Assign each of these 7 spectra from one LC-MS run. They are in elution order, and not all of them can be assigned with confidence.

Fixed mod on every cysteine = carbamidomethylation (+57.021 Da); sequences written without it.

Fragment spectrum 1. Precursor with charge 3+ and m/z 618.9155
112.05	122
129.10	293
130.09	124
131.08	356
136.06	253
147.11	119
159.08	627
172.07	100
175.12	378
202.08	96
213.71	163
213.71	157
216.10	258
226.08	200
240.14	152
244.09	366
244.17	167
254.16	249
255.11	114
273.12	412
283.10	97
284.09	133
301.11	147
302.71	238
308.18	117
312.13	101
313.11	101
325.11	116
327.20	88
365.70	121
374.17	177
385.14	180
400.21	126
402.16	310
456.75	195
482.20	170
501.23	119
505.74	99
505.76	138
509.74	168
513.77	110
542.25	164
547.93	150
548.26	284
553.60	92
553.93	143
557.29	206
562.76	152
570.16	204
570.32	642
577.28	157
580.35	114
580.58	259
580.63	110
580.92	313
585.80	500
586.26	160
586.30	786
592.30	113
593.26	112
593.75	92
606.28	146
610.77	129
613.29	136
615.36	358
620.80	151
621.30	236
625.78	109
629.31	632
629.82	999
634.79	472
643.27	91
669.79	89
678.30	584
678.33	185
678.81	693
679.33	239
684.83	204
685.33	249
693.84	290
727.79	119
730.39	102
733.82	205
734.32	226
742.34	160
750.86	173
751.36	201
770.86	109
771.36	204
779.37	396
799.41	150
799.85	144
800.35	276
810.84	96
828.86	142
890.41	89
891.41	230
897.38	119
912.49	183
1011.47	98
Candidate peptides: {"TGNESGSNLS[+79.9663]DSGS[+79.9663]VKR": "50%", "TGNESGSNLS[+79.9663]DS[+79.9663]GSVKR": "45%"}
Localization is not certain.
Protein's organism: Homo sapiens
Labelled peaks under the best match: {"131.08": "a2", "159.08": "b2", "175.12": "y1", "255.11": "b3-H2O", "273.12": "b3", "283.10": "GNE-H2O internal", "301.11": "GNE internal", "308.18": "y6-H3PO4++", "365.70": "y7-H3PO4++", "374.17": "a4", "385.14": "b4-NH3", "402.16": "b4", "505.74": "y9-H3PO4++", "562.76": "y10-H3PO4++", "586.26": "precursor-H3PO4+++", "606.28": "y11-H3PO4++", "615.36": "y6-H3PO4", "634.79": "y12-H3PO4++", "678.30": "y13-H3PO4++", "678.81": "y13-H3PO4++ isotope", "730.39": "y7-H3PO4", "799.85": "y15-H3PO4++", "800.35": "y15-H3PO4++ isotope", "897.38": "y8-H3PO4"}

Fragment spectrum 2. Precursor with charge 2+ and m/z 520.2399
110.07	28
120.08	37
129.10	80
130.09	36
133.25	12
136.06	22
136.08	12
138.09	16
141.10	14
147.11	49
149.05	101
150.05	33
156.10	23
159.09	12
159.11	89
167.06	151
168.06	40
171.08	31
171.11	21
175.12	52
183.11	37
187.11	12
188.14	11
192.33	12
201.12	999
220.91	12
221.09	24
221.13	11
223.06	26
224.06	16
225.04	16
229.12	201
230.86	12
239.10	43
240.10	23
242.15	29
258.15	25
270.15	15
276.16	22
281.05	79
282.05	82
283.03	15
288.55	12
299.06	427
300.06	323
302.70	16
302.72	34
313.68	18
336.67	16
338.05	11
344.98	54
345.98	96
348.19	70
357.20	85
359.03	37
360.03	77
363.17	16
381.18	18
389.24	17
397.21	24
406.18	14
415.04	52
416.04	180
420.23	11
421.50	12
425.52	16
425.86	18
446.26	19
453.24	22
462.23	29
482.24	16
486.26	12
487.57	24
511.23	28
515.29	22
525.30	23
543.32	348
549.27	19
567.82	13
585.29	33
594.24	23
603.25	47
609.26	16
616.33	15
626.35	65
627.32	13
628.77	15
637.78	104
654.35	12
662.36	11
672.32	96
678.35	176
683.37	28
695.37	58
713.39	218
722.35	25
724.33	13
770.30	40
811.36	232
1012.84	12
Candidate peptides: {"DLST[+79.9663]PGLEK": "99%"}
Elemental formula: C41H71N10O19P | Precursor error: +1.7 ppm | Protein's organism: Homo sapiens
Labelled peaks: {"129.10": "y1-H2O", "130.09": "y1-NH3", "147.11": "y1", "201.12": "a2", "229.12": "b2", "258.15": "y2-H2O", "276.16": "y2", "313.68": "y6-H3PO4++", "357.20": "y7-H3PO4++", "389.24": "y3", "397.21": "PGLE internal", "406.18": "y7++", "446.26": "y4", "511.23": "precursor-H2O++", "525.30": "y5-H2O", "543.32": "y5", "626.35": "y6-H3PO4", "713.39": "y7-H3PO4", "724.33": "y6", "811.36": "y7"}

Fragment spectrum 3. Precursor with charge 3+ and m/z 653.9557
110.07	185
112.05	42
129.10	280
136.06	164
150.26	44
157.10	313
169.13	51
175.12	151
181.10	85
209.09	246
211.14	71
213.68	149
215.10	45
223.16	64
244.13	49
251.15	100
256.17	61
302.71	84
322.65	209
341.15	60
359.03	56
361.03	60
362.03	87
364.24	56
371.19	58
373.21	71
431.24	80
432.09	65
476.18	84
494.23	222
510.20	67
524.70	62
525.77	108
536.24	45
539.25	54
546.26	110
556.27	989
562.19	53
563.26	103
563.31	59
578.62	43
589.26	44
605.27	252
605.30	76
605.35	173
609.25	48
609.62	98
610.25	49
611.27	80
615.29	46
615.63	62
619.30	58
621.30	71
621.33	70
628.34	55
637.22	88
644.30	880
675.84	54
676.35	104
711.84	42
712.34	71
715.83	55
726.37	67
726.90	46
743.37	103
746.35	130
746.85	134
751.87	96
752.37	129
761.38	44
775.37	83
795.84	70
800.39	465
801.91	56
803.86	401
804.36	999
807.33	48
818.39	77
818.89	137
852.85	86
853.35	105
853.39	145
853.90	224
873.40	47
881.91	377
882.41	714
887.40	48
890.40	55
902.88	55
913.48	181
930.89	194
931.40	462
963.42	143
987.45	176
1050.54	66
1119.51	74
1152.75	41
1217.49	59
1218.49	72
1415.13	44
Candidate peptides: {"VGVDS[+79.9663]DQEHLGVPENER": "99%"}
Elemental formula: C77H123N24O34P | Precursor error: +4.2 ppm | Protein's organism: Homo sapiens
Labelled peaks: {"110.07": "immonium H", "129.10": "a2", "157.10": "b2", "175.12": "y1", "256.17": "b3", "322.65": "y5++", "341.15": "PEN internal", "371.19": "b4", "510.20": "DQEH internal", "525.77": "y9++", "609.25": "b11++", "621.30": "precursor-H3PO4+++", "644.30": "y5", "711.84": "y12++", "712.34": "y12++ isotope", "743.37": "y6", "746.35": "y13-H3PO4++", "746.85": "y13-H3PO4++ isotope", "800.39": "y7", "803.86": "y14-H3PO4++", "852.85": "y14++", "853.35": "y14++ isotope", "853.39": "y15-H3PO4++", "853.90": "y15-H3PO4++ isotope", "881.91": "y16-H3PO4++", "882.41": "y16-H3PO4++ isotope", "913.48": "y8", "930.89": "y16++", "1050.54": "y9", "1119.51": "b11-H3PO4", "1217.49": "b11", "1218.49": "b11 isotope"}

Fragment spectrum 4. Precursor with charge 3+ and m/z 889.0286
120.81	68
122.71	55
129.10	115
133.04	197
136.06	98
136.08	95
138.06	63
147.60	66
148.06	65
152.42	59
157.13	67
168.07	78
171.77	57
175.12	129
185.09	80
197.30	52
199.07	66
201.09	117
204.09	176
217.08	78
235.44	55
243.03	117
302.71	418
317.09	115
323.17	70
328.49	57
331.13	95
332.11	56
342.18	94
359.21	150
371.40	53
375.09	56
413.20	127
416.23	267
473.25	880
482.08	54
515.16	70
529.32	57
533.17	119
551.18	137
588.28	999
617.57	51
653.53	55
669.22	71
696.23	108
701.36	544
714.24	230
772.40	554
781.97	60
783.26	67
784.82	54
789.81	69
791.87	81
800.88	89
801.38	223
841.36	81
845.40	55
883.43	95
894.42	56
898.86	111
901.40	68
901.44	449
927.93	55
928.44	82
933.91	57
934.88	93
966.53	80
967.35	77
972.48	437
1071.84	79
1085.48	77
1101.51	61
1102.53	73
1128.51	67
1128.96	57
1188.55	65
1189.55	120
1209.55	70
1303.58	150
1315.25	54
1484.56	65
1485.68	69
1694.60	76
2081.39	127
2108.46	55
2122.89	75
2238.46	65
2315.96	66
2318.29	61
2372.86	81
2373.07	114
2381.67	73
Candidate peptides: {"SSCSEYSPSPS[+79.9663]LDSEAEALDGGPSR": "70%", "SSCSEYS[+79.9663]PSPSLDSEAEALDGGPSR": "15%", "SSCSEYSPS[+79.9663]PSLDSEAEALDGGPSR": "10%"}
Localization is not certain.
Protein's organism: Homo sapiens
Labelled peaks under the best match: {"133.04": "immonium C(cam)", "136.08": "immonium Y", "175.12": "y1", "185.09": "SP internal", "199.07": "SE-H2O internal", "201.09": "EA internal", "217.08": "SE internal", "317.09": "b3-H2O", "332.11": "DSE internal", "342.18": "y3-NH3", "359.21": "y3", "416.23": "y4", "473.25": "y5", "533.17": "b5-H2O", "551.18": "b5", "588.28": "y6", "696.23": "b6-H2O", "701.36": "y7", "714.24": "b6", "772.40": "y8", "783.26": "b7-H2O", "791.87": "y16-H3PO4++", "883.43": "y9-H2O", "901.44": "y9", "967.35": "b9-H2O", "972.48": "y10", "1101.51": "y11", "1102.53": "y11 isotope", "1188.55": "y12", "1303.58": "y13", "1485.68": "y15-H3PO4"}

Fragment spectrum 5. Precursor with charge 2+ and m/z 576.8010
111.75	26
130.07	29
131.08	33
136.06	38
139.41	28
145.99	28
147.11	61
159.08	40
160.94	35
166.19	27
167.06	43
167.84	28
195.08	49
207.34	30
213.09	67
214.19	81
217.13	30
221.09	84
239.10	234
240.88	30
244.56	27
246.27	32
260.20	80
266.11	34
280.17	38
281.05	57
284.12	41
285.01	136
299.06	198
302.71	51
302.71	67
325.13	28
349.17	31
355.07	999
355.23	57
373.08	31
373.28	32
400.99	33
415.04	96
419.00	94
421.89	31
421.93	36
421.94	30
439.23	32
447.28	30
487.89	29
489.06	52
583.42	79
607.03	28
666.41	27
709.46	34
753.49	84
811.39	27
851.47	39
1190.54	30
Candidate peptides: {"[+42.0106]-TSATS[+79.9663]PIILK": "75%", "[+42.0106]-TSAT[+79.9663]SPIILK": "15%"}
Localization is not certain.
Protein's organism: Homo sapiens
Labelled peaks under the best match: {"147.11": "y1", "213.09": "b2-H2O", "260.20": "y2", "284.12": "b3-H2O", "373.28": "y3", "583.42": "y5", "753.49": "y7-H3PO4", "851.47": "y7"}

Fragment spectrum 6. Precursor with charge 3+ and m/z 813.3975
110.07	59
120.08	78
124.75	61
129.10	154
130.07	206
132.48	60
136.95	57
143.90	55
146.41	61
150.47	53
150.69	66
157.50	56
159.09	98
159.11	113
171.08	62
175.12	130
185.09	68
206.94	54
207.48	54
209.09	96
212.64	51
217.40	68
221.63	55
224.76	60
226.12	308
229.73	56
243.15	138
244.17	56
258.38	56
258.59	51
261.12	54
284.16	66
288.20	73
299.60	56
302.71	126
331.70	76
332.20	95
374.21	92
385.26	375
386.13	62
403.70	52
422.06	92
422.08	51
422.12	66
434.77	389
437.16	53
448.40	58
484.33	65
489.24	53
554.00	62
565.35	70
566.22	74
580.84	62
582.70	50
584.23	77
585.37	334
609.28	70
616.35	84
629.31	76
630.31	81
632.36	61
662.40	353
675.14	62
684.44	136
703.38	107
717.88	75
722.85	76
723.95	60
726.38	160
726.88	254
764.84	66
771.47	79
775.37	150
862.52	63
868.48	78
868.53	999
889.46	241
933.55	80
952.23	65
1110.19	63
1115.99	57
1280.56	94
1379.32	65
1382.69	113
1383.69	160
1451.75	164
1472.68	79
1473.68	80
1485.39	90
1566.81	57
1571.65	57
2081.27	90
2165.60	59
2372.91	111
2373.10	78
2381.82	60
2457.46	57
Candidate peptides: {"NKPYISWPSS[+79.9663]GGSEPSVTVPLR": "45%", "NKPYISWPS[+79.9663]SGGSEPSVTVPLR": "35%", "NKPYISWPSSGGS[+79.9663]EPSVTVPLR": "20%"}
Localization is not certain.
Protein's organism: Homo sapiens
Labelled peaks under the best match: {"159.09": "immonium W", "175.12": "y1", "185.09": "PS internal", "226.12": "b2-NH3", "243.15": "b2", "261.12": "PY internal", "284.16": "PSV internal", "288.20": "y2", "374.21": "PYI internal", "385.26": "y3", "434.77": "y8++", "484.33": "y4", "585.37": "y5", "616.35": "b5", "684.44": "y6", "703.38": "b6", "726.38": "y15-H3PO4++", "726.88": "y15-H3PO4++ isotope", "771.47": "y7", "775.37": "y15++", "868.53": "y8", "889.46": "b7", "1451.75": "y15-H3PO4", "1472.68": "b14-H3PO4", "1473.68": "b14-H3PO4 isotope"}

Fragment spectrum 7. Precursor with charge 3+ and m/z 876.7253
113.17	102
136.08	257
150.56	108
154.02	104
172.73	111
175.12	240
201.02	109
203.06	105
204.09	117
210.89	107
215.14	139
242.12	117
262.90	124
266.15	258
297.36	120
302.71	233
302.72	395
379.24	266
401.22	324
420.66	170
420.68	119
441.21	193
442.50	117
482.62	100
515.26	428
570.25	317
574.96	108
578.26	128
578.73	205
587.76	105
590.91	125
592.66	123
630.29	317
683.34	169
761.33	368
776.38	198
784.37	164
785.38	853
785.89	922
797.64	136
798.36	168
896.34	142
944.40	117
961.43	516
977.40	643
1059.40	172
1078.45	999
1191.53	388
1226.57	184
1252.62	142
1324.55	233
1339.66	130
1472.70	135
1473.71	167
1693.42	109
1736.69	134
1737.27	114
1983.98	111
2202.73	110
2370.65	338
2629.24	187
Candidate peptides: {"S[+79.9663]GSNLELDYPPALLTTDMDNPER": "75%", "SGS[+79.9663]NLELDYPPALLTTDMDNPER": "20%"}
Localization is not certain.
Protein's organism: Homo sapiens
Labelled peaks under the best match: {"136.08": "immonium Y", "175.12": "y1", "215.14": "LT internal", "266.15": "PPA internal", "379.24": "PPAL internal", "401.22": "y3", "441.21": "b5-H3PO4", "515.26": "y4", "570.25": "b6-H3PO4", "587.76": "y10-NH3++", "630.29": "y5", "683.34": "b7-H3PO4", "761.33": "y6", "776.38": "y14-H2O++", "785.38": "y14++", "785.89": "y14++ isotope", "798.36": "b8-H3PO4", "896.34": "b8", "961.43": "b9-H3PO4", "977.40": "y8", "1059.40": "b9", "1078.45": "y9", "1191.53": "y10", "1226.57": "b12-H3PO4", "1324.55": "b12", "1339.66": "b13-H3PO4", "1472.70": "y13", "1473.71": "y13 isotope"}

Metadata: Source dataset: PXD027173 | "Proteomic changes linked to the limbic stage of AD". Species: Homo sapiens. The sample: material: brain tissue, perirhinal cortex; clinical group: Alzheimer's disease (Braak stage III-IV); extract: Fe(III)-IMAC phosphopeptide enrichment. Digestion protease: trypsin. Fragmentation was carried out by HCD, with Q Exactive HF as the instrument.